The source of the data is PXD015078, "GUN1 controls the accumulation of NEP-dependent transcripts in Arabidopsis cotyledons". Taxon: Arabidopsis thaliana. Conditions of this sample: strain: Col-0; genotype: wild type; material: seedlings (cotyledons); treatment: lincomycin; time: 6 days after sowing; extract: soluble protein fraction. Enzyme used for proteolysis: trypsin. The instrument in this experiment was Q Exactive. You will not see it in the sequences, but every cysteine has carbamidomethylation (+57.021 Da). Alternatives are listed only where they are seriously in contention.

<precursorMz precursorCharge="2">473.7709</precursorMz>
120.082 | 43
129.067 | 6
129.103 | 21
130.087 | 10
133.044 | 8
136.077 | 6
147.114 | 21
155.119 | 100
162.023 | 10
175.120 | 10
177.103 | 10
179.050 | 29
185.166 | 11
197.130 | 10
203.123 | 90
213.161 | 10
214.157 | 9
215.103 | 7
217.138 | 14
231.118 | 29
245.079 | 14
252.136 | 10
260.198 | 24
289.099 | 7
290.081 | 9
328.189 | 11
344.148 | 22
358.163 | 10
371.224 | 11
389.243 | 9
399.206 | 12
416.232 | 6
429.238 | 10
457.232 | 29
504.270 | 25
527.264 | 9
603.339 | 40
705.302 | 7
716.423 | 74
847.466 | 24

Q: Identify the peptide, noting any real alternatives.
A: VMIVDEIK, probability 0.99

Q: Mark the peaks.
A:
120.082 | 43 n/a
129.067 | 6 n/a
129.103 | 21 y1-H2O
130.087 | 10 y1-NH3
133.044 | 8 n/a
136.077 | 6 n/a
147.114 | 21 y1
155.119 | 100 n/a
162.023 | 10 n/a
175.120 | 10 n/a
177.103 | 10 n/a
179.050 | 29 n/a
185.166 | 11 int IV-CO
197.130 | 10 n/a
203.123 | 90 a2
213.161 | 10 int IV
214.157 | 9 n/a
215.103 | 7 int VD
217.138 | 14 n/a
231.118 | 29 b2
245.079 | 14 int DE
252.136 | 10 n/a
260.198 | 24 y2
289.099 | 7 n/a
290.081 | 9 n/a
328.189 | 11 int IVD
344.148 | 22 int VDE
358.163 | 10 int DEI
371.224 | 11 n/a
389.243 | 9 y3
399.206 | 12 n/a
416.232 | 6 n/a
429.238 | 10 n/a
457.232 | 29 int IVDE
504.270 | 25 y4
527.264 | 9 n/a
603.339 | 40 y5
705.302 | 7 n/a
716.423 | 74 y6
847.466 | 24 y7

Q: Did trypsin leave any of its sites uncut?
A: No.

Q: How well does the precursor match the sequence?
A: Theoretical m/z 473.7675; mass error +7.1 ppm.

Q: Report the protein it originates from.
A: UDP-glycosyltransferase 88A1 (UGT88A1, Q9LK73), residues 389 to 396 (other genes whose proteins hold it: 4).

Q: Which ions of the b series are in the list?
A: b2.